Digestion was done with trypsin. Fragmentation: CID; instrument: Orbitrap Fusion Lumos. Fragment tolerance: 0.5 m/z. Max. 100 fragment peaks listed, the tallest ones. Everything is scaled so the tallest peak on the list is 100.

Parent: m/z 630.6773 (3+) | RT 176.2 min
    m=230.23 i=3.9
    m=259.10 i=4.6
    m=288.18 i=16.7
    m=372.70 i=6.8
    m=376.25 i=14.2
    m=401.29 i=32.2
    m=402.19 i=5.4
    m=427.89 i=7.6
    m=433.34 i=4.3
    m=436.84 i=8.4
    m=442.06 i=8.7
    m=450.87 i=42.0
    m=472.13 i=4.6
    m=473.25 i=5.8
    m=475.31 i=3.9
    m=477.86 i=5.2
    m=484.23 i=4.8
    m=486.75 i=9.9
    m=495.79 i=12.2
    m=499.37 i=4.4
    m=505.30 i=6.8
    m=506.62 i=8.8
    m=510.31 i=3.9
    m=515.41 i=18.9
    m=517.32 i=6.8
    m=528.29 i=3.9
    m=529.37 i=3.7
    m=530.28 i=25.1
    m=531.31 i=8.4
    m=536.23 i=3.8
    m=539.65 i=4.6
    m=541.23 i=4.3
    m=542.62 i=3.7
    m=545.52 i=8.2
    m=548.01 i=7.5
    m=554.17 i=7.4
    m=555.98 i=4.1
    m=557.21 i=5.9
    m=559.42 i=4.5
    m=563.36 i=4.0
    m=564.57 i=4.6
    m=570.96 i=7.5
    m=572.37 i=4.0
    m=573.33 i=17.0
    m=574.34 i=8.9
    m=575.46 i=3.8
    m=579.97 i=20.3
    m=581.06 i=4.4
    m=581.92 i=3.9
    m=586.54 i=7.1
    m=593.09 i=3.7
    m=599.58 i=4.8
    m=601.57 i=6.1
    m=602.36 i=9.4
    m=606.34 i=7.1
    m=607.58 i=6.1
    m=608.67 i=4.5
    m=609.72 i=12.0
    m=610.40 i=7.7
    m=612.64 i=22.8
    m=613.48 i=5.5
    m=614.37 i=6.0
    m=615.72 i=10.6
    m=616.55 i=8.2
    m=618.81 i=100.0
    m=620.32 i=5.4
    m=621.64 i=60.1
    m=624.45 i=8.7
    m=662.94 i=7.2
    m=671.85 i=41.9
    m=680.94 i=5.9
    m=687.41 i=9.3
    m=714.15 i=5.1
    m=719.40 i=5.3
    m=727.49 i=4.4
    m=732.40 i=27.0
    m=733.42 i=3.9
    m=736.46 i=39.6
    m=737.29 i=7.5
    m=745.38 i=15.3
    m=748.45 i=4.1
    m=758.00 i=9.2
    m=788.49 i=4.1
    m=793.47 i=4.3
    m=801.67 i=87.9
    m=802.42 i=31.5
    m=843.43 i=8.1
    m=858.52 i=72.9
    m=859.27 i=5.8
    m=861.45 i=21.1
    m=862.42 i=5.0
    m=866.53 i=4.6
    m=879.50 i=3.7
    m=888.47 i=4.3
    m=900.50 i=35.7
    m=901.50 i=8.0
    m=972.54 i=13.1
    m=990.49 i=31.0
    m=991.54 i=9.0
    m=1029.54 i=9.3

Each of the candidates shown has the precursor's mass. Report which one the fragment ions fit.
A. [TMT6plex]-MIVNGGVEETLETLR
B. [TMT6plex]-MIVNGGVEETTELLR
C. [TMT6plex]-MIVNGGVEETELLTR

B
b and y ions with a match: 12 for A, 14 for B and 11 for C.

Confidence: confident
Annotation:
y(2)	288.18
y(3)	401.29
y(3) iso1	402.19
b(7)(2+)	450.87
y(8)-18(2+)	486.75
y(8)(2+)	495.79
b(8)(2+)	515.41
y(4)	530.28
y(4) iso1	531.31
y(9)(2+)	545.52
b(3)	573.33
b(9)(2+)	579.97
y(11)(2+)	602.36
y(5)-17	614.37
b(11)-18(2+)	671.85
b(4)	687.41
y(6)	732.40
y(6) iso1	733.42
b(12)-18(2+)	736.46
b(12)(2+)	745.38
y(7)-18	843.43
b(14)(2+)	858.52
y(7)	861.45
y(7) iso1	862.42
b(7)	900.50
b(7) iso1	901.50
y(8)	990.49
y(8) iso1	991.54
b(8)	1029.54